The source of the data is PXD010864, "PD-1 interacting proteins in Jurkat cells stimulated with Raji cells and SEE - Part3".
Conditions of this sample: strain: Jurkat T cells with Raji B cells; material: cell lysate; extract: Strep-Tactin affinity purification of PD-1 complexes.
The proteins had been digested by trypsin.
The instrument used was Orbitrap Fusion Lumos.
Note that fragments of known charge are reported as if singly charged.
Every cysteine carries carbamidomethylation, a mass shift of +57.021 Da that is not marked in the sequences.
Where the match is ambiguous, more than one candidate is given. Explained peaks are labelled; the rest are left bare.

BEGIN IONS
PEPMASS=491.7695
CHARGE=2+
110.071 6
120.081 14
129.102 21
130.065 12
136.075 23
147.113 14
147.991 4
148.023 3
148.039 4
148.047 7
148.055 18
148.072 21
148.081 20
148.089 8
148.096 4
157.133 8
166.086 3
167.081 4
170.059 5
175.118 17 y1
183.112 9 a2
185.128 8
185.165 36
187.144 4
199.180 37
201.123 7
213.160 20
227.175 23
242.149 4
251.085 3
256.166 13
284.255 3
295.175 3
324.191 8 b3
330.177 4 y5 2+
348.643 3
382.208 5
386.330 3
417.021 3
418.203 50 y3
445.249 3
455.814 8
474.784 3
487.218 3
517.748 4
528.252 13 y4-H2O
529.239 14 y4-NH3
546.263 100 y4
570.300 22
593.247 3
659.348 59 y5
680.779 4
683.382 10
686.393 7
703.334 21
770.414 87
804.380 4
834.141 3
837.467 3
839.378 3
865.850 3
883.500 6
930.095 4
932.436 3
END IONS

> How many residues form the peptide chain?
Length: 8 residues.

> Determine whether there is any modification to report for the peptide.
Yes, modified as follows: cyclisation to pyroglutamate on the N-terminus.

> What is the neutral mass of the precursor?
981.524 Da, calculated as (m/z − 1.00728) × 2.

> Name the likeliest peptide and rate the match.
[Gln->pyro-Glu]-QVLLQNER
Reliability: high

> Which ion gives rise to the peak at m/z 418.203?
That's y3 at m/z 418.203, in other words the last 3 residues (NER), charge 1+.